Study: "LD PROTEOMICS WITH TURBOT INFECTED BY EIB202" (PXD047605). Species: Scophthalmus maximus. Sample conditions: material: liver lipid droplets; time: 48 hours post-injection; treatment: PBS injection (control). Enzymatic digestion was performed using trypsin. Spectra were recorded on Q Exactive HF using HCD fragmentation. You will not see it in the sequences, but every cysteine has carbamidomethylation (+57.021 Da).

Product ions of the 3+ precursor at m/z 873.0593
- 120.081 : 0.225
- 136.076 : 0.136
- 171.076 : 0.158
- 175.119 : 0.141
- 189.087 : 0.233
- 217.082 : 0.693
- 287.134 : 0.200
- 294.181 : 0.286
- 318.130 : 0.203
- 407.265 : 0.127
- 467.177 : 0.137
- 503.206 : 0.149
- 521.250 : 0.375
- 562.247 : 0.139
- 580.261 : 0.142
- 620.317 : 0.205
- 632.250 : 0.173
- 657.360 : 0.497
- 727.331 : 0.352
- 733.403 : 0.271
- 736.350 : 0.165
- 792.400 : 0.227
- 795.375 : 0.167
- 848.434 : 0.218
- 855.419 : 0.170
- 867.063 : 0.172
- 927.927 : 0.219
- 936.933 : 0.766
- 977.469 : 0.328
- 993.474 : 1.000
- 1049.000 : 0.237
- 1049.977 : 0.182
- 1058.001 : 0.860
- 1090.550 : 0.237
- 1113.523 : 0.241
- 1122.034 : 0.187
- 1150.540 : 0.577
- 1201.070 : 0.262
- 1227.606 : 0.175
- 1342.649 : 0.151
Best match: TDTGQELECLQDHLEDLVSVCR
Match confidence: strong, 90%
Mass error: -9.0 ppm | Intensity explained: 78% | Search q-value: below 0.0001 | Observed mass: 2616.156 Da | Order taken from the database: T1-D2, E8-C9, L10-Q11, S19-C21
Peak labels:
y1	175.12
a2	189.09
b2	217.08
int TGQ	287.13
b3	318.13
b5	503.21
y4	521.25
y5	620.32
b6	632.25
b7-H2O	727.33
y6	733.40
y13++	792.40
y7	848.43
precursor-H2O+++	867.06
y15-H2O++	927.93
y15++	936.93
y8	977.47
y16++	993.47
y17-H2O++	1049.00
y17++	1058.00
y9	1090.55
y18-NH3++	1113.52
y18++	1122.03
y19++	1150.54
y20++	1201.07
y10	1227.61
y11	1342.65